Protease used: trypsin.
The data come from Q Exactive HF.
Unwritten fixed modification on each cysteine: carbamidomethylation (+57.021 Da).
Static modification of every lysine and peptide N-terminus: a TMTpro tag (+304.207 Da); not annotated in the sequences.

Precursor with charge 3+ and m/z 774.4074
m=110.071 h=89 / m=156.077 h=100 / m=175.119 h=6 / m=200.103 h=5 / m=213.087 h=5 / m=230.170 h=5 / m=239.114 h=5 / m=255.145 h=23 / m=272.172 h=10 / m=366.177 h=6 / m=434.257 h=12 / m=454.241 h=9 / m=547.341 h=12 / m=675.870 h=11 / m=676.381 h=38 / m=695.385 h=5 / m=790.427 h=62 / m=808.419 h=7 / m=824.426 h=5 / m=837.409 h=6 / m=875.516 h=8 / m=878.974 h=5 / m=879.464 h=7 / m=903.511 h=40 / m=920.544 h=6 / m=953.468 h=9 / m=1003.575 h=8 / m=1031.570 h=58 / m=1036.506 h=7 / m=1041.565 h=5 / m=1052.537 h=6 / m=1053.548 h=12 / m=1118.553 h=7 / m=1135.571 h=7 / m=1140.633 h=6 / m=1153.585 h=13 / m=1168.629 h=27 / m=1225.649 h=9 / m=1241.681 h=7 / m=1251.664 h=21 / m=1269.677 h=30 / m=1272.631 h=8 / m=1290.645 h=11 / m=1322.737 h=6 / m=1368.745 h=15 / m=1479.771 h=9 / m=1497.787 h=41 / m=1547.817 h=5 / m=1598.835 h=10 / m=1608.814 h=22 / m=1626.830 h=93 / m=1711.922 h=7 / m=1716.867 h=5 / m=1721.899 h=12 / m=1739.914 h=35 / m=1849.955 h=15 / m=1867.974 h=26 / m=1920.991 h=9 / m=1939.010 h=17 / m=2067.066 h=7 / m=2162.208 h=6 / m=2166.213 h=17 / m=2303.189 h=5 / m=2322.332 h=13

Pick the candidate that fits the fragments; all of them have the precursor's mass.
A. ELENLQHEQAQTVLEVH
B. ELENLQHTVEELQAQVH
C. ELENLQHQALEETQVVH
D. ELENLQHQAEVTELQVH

B, peptide ELENLQHTVEELQAQVH. The b and y ions that match come to 12 for A, 24 for B, 12 for C and 13 for D.

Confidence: firm, 99%
Fragment ions: y1 (156.077); b11 (1626.830); immonium H (110.071); b4 (790.427); b6 (1031.570); b10 (1497.787); b5 (903.511); b3 (676.381); b12 (1739.914); b8 (1269.677); b7 (1168.629); b13 (1867.974); y2 (255.145); b11-H2O (1608.814); b8-H2O (1251.664); b14 (1939.010); b9 (1368.745); b13-H2O (1849.955); y10 (1153.585); b12-H2O (1721.899); b2 (547.341); b1 (434.257); y11 (1290.645); b9-H2O 2+ (675.870); a11 (1598.835); b10-H2O (1479.771); b14-H2O (1920.991); y4 (454.241); y8 (953.468); a6 (1003.575); a5 (875.516); y11-H2O (1272.631); y10-H2O (1135.571); a12 (1711.922); b15 (2067.066); a8 (1241.681); y3-NH3 (366.177); y9 (1052.537); a7 (1140.633); int. QA (200.103); int. HT (239.114); y7 (824.426); y6 (695.385)